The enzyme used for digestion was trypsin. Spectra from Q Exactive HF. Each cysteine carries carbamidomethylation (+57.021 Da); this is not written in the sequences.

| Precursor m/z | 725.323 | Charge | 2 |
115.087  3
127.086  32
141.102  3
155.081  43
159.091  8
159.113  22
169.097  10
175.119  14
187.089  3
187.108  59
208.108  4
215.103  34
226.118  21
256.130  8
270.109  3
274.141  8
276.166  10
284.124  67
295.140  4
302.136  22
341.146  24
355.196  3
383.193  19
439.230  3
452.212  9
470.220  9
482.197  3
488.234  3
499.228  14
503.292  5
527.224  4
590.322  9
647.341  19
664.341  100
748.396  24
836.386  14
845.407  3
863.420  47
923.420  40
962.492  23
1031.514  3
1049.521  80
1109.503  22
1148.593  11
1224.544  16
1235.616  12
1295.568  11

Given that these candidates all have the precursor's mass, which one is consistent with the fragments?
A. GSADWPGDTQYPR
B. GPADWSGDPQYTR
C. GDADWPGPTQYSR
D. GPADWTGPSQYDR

The peptide is GPADWSGDPQYTR (B). Matching the b and y ions to the spectrum gives 3 for A, 12 for B, 1 for C and 9 for D.

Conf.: near certain
Identified fragments: {"y1": 175.12, "y2": 276.17, "y3": 439.23, "y5": 664.34, "y7": 836.39, "y8": 923.42, "y9": 1109.50, "y11": 1295.57, "b2": 155.08, "b3": 226.12, "b4": 341.15, "b5": 527.22, "b3-H2O": 208.11, "a2": 127.09, "a5": 499.23, "int. PA-CO": 141.10, "int. PA": 169.10, "int. GDP": 270.11, "int. PAD": 284.12, "imm(W)": 159.09}
Looks chimeric with: DVSVSVDTGSGAVTR (2+), giving b2 215.10, b3 302.14, b5 488.23, y5 503.29, y6 590.32, y8 748.40, y9 863.42, y10 962.49, y11 1049.52, y12 1148.59, y13 1235.62